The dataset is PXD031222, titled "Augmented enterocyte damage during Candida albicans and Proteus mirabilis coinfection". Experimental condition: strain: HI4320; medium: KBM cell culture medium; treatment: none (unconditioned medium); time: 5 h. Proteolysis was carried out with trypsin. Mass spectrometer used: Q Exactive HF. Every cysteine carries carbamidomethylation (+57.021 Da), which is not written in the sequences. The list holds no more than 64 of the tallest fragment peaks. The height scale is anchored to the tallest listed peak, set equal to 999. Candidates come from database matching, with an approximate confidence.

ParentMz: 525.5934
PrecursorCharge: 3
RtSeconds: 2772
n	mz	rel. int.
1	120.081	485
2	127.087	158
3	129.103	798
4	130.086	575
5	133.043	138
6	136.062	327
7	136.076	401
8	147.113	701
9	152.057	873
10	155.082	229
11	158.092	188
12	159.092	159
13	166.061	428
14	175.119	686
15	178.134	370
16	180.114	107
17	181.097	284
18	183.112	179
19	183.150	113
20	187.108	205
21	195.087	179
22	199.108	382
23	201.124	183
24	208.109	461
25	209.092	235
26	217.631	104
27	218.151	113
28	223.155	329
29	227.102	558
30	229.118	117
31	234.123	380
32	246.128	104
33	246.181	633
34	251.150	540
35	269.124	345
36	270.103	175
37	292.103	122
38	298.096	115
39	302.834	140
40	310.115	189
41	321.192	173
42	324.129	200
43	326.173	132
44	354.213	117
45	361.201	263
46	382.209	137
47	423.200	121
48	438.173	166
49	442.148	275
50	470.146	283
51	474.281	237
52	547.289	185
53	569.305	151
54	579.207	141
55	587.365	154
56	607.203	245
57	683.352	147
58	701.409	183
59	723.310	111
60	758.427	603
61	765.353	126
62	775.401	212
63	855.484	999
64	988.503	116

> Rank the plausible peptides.
LHGDCHPGNILWR, confident

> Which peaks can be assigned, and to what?
y1 (175.119), y2 (361.201), y3 (474.281), y4 (587.365), y5 (701.409), y6 (758.427), y7 (855.484), b2 (251.150), b4 (423.200), y1-NH3 (158.092), a2 (223.155), internal PGN (269.124), internal HGD (310.115), internal PGNI (382.209), internal HGDC (470.146), immonium C(cam) (133.043), immonium W (159.092)

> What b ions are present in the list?
b2 and b4.

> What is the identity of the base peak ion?
The ion observed at m/z 855.484 is y7. It represents the last 7 residues (PGNILWR), charge 1+.

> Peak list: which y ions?
y1, y2, y3, y4, y5, y6 and y7.

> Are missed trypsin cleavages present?
Missed sites: 0.